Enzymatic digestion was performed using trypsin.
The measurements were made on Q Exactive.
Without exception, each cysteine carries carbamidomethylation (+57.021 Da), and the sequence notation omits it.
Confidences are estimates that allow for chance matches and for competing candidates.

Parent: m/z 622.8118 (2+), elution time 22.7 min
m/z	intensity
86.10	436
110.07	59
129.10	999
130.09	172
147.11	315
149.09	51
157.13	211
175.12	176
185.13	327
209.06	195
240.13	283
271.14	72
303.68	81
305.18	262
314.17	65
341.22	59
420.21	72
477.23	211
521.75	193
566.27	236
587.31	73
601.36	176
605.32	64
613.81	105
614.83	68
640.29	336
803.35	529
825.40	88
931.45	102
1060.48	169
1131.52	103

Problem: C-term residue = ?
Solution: K, that is, lysine.

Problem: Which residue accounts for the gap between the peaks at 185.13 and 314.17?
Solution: The gap amounts to 129.04; the matching residue is glutamate (E) at residue mass 129.04.

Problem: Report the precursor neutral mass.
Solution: In daltons, 1243.609, from (m/z − 1.00728) × 2.

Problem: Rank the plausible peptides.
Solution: IAEKYYGDGTK
P(correct): 99%

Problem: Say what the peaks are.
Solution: 86.10 (immonium L/I), 129.10 (y1-H2O), 130.09 (y1-NH3), 147.11 (y1), 157.13 (a2), 185.13 (b2), 305.18 (y3), 314.17 (b3), 420.21 (y4), 477.23 (y5), 521.75 (y9-H2O^2+), 566.27 (y10^2+), 587.31 (b5-H2O), 605.32 (b5), 613.81 (precursor-H2O^2+), 640.29 (y6), 803.35 (y7), 825.40 (b7), 931.45 (y8), 1060.48 (y9), 1131.52 (y10)

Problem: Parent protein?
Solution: Peptidase M23 (WT26_13050, A0A1B4PSB0, Burkholderia cepacia), residues 116 to 126 (other genes whose proteins hold it: 4).

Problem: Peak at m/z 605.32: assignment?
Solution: m/z 605.32 = b5; the first 5 residues (IAEKY), charge 1+.

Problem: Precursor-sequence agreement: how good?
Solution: Calc. m/z 622.8115, error +0.5 ppm.